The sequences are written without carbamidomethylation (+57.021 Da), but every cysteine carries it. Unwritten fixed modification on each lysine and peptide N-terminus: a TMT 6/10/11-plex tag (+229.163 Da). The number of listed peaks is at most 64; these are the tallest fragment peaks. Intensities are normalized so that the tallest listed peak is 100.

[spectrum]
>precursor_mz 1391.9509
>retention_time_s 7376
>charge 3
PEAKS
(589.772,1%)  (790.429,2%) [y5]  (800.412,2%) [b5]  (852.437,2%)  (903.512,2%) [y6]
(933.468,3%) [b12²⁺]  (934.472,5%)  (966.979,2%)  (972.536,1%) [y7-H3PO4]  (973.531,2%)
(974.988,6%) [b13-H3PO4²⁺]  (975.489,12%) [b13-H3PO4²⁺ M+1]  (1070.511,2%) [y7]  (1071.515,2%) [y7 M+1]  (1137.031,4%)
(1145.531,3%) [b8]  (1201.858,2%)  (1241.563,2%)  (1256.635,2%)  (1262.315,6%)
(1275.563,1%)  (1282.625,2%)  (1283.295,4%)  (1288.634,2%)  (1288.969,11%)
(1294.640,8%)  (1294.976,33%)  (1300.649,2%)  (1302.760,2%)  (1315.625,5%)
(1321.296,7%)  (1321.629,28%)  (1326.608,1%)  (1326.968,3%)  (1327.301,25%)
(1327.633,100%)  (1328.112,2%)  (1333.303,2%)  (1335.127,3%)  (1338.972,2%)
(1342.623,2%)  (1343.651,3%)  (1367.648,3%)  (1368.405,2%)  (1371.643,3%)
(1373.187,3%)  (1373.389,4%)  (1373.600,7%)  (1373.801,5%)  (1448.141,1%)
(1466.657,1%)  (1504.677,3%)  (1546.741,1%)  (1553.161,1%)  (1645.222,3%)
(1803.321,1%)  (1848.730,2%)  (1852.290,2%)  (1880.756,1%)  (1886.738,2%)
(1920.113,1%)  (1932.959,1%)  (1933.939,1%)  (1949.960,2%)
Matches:
1. INNNDETDEAKYT(ph)PQGS(ph)TIS(ph)NIS(ph)INGNEK - 0.35
2. INNNDETDEAKYT(ph)PQGS(ph)T(ph)ISNIS(ph)INGNEK - 0.20
3. INNNDETDEAKYT(ph)PQGST(ph)IS(ph)NIS(ph)INGNEK - 0.20
4. another sequence or form - 0.25
The site of the modification is ambiguous.
Neutral mass: 4172.831 Da

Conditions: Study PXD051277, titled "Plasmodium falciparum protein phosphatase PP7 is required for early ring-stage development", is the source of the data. Sample species: Plasmodium falciparum 3D7. Sample conditions: strain: 3D7 DiCre PP7-HA:loxP; material: schizonts (saponin-lysed parasite pellet); medium: RPMI 1640 with Albumax II in human erythrocytes; extract: SMOAC phosphopeptide enrichment, basic reversed-phase fractionation; tmt channels: vehicle (DMSO) vs rapamycin-induced PP7 disruption, 5 each; fraction: fraction 4. The proteins were cleaved with trypsin. The mass spectrometer used was Orbitrap Eclipse, with CID as the fragmentation method.